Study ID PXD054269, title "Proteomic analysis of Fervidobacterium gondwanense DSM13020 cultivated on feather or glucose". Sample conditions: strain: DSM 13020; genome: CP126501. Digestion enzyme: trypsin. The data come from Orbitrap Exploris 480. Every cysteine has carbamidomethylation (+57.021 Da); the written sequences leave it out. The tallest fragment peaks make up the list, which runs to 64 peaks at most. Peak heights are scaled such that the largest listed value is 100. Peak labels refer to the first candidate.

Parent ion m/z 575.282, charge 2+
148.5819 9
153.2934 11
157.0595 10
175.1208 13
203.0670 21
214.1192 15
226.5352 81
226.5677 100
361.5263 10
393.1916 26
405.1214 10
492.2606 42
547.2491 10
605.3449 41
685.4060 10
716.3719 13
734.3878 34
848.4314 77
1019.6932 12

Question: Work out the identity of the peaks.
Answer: y1 +R at 175.1208 | y3 +MS at 393.1916 | y4 +V at 492.2606 | y5 +L at 605.3449 | y6 +E at 734.3878 | y7 +N at 848.4314 | b2 +SD at 203.0670 | y6-H2O at 716.3719 | int(VN) at 214.1192

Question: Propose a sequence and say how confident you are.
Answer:
1) SDVNELVMSR (0.99)

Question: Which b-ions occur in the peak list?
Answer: b2.